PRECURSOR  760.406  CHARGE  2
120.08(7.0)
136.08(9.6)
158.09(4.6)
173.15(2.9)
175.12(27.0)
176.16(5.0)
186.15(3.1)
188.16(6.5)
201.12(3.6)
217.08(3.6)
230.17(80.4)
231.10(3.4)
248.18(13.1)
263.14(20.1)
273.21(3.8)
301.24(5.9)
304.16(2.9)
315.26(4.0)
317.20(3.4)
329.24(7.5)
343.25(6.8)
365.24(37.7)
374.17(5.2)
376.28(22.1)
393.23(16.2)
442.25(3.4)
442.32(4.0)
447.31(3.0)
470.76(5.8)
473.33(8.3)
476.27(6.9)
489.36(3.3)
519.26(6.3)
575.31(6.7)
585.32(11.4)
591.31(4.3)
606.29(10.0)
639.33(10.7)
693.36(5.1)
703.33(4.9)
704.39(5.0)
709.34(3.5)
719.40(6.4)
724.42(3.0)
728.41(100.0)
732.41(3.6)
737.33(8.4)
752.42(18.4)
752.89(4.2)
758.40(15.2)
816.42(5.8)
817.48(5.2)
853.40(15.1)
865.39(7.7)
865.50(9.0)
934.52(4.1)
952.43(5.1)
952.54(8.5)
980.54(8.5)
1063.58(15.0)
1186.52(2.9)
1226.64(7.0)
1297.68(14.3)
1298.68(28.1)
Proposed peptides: {"(tmt)-YM(ox)YLISLSER": "99%"}
Modifications: a TMT 6/10/11-plex tag on the N-terminus and oxidation on M2
Formula: C66[13C]4H111N14[15N]O20S
Monoisotopic mass: 1518.7955 Da
Intensity explained: 55%
Cleavages seen: 7 of 9
Labelled peaks:
y1	175.12
y2	304.16
y5	591.31
y6	704.39
y7	817.48
y8	980.54
b1	393.23
b3	703.33
b4	816.42
y1-NH3	158.09
y3-NH3	374.17
y9-CH4SO	1063.58
b2-CH4SO	476.27
b3-CH4SO	639.33
b4-CH4SO	752.42
b5-CH4SO	865.50
b6-CH4SO	952.54
a1	365.24
p-CH4SO 2+	728.41
imm(Y)	136.08
whole tag	230.17

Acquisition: Source species: Drosophila melanogaster. Recorded for this sample: run type: fraction series; strain: w1118; material: thorax (skeletal muscle), male; mixed conditions: age 1 week and 8 weeks; fraction: 15. Proteins were digested with trypsin. Instrument = Orbitrap Fusion; fragmentation = HCD.